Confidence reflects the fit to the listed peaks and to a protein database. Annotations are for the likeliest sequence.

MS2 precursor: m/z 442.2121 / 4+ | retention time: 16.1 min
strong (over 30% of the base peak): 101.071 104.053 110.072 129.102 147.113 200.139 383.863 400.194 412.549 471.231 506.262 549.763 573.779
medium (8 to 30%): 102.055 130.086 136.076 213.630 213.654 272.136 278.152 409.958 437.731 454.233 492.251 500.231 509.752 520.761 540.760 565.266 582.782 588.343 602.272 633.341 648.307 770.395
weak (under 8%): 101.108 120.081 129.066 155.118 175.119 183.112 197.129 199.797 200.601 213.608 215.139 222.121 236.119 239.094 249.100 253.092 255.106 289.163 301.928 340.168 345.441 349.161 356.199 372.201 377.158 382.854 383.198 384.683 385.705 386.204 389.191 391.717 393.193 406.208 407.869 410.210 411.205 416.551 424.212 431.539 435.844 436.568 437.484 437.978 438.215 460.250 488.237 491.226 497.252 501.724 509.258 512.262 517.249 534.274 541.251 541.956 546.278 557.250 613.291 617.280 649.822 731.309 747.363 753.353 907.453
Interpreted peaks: 101.07 immonium Q, 101.11 immonium K, 102.06 immonium E, 104.05 immonium M, 110.07 immonium H, 129.10 y1-H2O, 130.09 y1-NH3, 147.11 y1, 200.60 b3^2+, 236.12 b4^2+, 255.11 b2-NH3, 272.14 b2, 278.15 y2, 372.20 a3, 385.71 y6^2+, 389.19 y3-NH3, 400.19 b3, 406.21 y3, 454.23 y7^2+, 471.23 b4, 509.75 y8-NH3^2+, 517.25 y4-NH3, 534.27 y4, 573.78 y9-H2O^2+, 582.78 y9^2+, 602.27 b5, 633.34 y5, 648.31 y10^2+, 731.31 b6, 770.40 y6, 907.45 y7
Matches: {"DRQAMEQHHVQQMK": "99%"}
Mods: none
Elemental formula: C71H116N26O23S2
Precursor mass error: +2.5 ppm
Bond coverage: 12 of 13
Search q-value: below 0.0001
Source protein: Myosin phosphatase Rho-interacting protein (Mprip, Q5SWZ5)
Measured neutral mass: 1764.819 Da

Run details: This sample is of Mus musculus origin. Conditions of this sample: strain: C57BL/10J; extract: SDS lysate, MED FASP LysC and trypsin digest. Digestion of the proteins employed trypsin. Note that the data were acquired on Q Exactive HF with HCD fragmentation.